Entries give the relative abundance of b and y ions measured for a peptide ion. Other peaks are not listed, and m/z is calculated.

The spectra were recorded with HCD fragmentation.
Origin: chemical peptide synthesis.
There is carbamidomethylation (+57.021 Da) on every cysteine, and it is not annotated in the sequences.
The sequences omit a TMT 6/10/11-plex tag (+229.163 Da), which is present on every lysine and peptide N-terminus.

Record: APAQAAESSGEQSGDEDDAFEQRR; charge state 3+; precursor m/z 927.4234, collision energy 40
175.1190 60 y1
230.1430 30 y3++
294.6642 3 y4++
301.2073 79 b1
331.2201 4 y2
368.1985 27 y5++
398.2601 7 b2
403.7170 100 y6++
459.2786 15 y3
461.2305 41 y7++
469.2972 27 b3
518.7440 8 y8++
583.2653 31 y9++
588.3212 3 y4
597.3558 55 b4
668.3929 51 b5
669.2895 3 y11++
712.8055 3 y12++
735.3896 2 y5
739.4300 32 b6
776.8348 3 y13++
806.4268 28 y6
868.4726 30 b7
869.8668 4 y15++
913.3828 4 y16++
921.4537 20 y7
955.5046 11 b8
956.8988 9 y17++
1021.4201 2 y18++
1036.4806 4 y8
1042.5366 7 b9
1056.9387 5 y19++
1092.4573 6 y20++
1099.5581 7 b10
1156.4866 4 y21++
1165.5232 10 y9
1192.0051 4 y22++
1228.6007 11 b11
1240.5315 20 y23++
1303.5757 4 b23++
1337.5717 2 y11
1615.7397 2 b15

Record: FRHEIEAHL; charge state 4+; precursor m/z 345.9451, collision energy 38
132.1019 17 y1
224.1377 8 b3+++
267.1735 100 b2++
269.1608 85 y2
335.7030 74 b3++
340.1979 21 y3
377.2386 30 b1
400.2242 96 b4++
456.7663 18 b5++
469.2405 12 y4
521.2876 30 b6++
533.3397 86 b2
670.3986 2 b3
799.4412 3 b4

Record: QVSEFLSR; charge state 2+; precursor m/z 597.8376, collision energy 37
175.1190 71 y1
262.1510 11 y2
358.2288 57 b1
375.2350 6 y3
457.2972 28 b2
522.3035 41 y4
544.3292 19 b3
651.3461 5 y5
673.3718 100 b4
738.3781 27 y6
820.4402 81 b5
837.4465 39 y7
933.5243 23 b6
1020.5563 20 b7

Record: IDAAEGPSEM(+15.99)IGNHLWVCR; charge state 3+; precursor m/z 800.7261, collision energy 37
175.1190 22 y1
335.1496 28 y2
343.2543 17 b1
434.2180 33 y3
435.7238 13 y6++
458.2812 46 b2
521.2560 9 y8++
529.3184 33 b3
577.7980 8 y9++
600.3555 63 b4
620.2973 72 y4
651.3157 3 y10++
729.3980 87 b5
733.3814 50 y5
786.4195 100 b6
834.3984 4 b14++
836.3901 3 y14++
870.4403 22 y6
970.5043 11 b8
984.4832 12 y7
1041.5046 48 y8
1099.5469 19 b9
1154.5887 15 y9
1246.5823 5 b10